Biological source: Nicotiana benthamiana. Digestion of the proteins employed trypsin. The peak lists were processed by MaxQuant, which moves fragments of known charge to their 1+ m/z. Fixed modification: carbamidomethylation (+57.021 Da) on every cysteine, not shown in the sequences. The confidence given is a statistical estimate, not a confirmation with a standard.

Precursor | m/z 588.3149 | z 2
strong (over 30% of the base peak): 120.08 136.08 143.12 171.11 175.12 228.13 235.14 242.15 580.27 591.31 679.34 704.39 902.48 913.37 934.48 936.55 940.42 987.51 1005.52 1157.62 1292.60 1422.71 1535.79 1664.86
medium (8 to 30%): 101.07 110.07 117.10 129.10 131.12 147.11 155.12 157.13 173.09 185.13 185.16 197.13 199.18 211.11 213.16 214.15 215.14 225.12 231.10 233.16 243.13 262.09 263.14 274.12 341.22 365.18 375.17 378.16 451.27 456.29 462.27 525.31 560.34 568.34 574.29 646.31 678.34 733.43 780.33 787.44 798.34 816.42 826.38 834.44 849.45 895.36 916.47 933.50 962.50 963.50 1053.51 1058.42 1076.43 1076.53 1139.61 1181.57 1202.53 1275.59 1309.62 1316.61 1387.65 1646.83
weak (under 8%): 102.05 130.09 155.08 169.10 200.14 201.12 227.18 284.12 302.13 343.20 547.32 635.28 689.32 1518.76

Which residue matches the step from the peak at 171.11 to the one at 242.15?
They sit 71.04 apart, and that matches alanine (A) (residue mass 71.04).

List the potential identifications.
1. AVATEIESVTR: 99%

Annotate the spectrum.
175.12 = y1 | 462.27 = y4 | 591.31 = y5 | 704.39 = y6 | 934.48 = y8 | 1005.52 = y9 | 171.11 = b2 | 242.15 = b3 | 343.20 = b4 | 916.47 = y8-18 | 987.51 = y9-18 | 143.12 = a2 | 214.15 = a3 | 284.12 = ATE-18 internal | 302.13 = ATE internal | 102.05 = immonium E

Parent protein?
Translin (LOC104232890, A0A1U7XC15, Nicotiana sylvestris), residues 93 to 103; the same sequence is also encoded elsewhere (other genes: 2).

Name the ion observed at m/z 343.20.
m/z: 343.20 | Ion: b4 | Description: the first 4 residues (AVAT), charge 1+